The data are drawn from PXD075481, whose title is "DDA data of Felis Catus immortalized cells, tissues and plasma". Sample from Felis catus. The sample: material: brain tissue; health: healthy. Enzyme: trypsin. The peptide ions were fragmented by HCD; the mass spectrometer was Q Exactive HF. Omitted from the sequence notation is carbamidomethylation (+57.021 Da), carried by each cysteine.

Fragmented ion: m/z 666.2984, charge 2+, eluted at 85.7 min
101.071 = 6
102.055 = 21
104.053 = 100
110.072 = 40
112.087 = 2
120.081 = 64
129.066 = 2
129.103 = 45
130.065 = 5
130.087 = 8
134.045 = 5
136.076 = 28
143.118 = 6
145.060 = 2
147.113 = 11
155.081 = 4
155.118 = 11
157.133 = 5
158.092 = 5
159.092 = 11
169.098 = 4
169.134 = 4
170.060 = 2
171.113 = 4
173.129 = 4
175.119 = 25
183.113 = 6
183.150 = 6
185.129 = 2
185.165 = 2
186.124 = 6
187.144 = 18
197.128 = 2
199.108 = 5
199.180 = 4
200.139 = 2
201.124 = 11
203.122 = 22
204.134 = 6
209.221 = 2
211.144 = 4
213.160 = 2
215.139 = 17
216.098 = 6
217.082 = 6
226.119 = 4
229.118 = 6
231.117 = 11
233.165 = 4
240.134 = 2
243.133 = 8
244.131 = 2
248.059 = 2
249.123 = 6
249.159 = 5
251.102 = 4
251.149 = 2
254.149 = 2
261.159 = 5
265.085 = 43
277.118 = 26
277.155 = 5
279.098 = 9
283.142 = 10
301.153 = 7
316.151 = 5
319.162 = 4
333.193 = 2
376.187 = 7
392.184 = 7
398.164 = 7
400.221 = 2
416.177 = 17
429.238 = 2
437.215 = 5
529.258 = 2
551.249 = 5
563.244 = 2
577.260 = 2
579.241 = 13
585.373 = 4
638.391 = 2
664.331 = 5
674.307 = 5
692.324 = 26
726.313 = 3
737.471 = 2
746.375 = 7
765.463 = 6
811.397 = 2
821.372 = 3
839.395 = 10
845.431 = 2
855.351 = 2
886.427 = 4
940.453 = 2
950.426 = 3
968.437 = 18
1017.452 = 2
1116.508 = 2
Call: DGKDYIFEVMD
Confidence in the match: 0.99
Modifications: none; Calculated mass: 1330.5751 Da; Precursor mass error: +5.3 ppm; Protein: Synapsin II (SYN2, A0ABI7WQI1); Species: Felis catus; Cleavage: one end was not made by the enzyme; Order not fixed by the main ion series: D1-K3
Identified fragments: 102.055: imm(E); 104.053: imm(M); 120.081: imm(F); 134.045: y(1); 136.076: imm(Y); 145.060: a(2); 265.085: y(2); 283.142: b(3)-H2O; 301.153: b(3); 376.187: internal-FEV; 392.184: internal-DYI; 398.164: b(4)-H2O; 416.177: b(4); 551.249: a(5); 579.241: b(5); 664.331: a(6); 692.324: b(6); 811.397: a(7); 839.395: b(7); 950.426: b(8)-H2O; 968.437: b(8)